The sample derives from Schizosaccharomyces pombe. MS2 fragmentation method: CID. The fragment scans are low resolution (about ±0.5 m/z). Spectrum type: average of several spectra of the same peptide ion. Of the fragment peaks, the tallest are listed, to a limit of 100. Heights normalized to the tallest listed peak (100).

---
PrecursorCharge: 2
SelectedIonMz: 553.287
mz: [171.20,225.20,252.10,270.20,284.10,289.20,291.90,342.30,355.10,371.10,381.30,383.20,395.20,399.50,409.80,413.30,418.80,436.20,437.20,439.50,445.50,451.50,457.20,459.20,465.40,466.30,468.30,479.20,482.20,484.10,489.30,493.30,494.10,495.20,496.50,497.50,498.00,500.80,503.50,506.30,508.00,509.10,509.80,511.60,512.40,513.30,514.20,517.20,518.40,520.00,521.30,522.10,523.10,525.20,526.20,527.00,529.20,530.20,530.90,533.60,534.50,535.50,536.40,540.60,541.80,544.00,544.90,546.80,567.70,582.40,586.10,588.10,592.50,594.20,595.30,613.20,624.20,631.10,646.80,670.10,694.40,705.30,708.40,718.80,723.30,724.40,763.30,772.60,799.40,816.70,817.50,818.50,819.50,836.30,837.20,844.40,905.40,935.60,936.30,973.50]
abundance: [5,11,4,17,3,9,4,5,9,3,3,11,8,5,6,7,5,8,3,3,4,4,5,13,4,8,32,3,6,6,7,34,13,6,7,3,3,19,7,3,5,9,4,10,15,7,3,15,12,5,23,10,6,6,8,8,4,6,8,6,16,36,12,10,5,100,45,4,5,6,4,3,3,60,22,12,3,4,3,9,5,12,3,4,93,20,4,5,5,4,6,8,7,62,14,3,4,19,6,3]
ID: VAVIETGM[Oxidation]GGR
Conf.: 0.99
Other candidates: -
Theoretical neutral mass: 1104.5597 Da; Share of listed intensity explained: 48%; Bonds covered: 7 of 10; Species: Schizosaccharomyces pombe; Order taken from the database: V1-A2, G9-R11
Fragment matches: b2 = 171.20, b3-H2O = 252.10, b3 = 270.20, y3 = 289.20, b4 = 383.20, y4 = 436.20, y9 2+ = 468.30, y5 = 493.30, y5 iso1 = 494.10, b5 = 512.40, prec-H2O 2+ = 544.00, y6 = 594.20, b6 = 613.20, y7-H2O = 705.30, y7 = 723.30, y7 iso1 = 724.40, b8-H2O = 799.40, b8 = 817.50, y8 = 836.30, y8 iso1 = 837.20, y9 = 935.60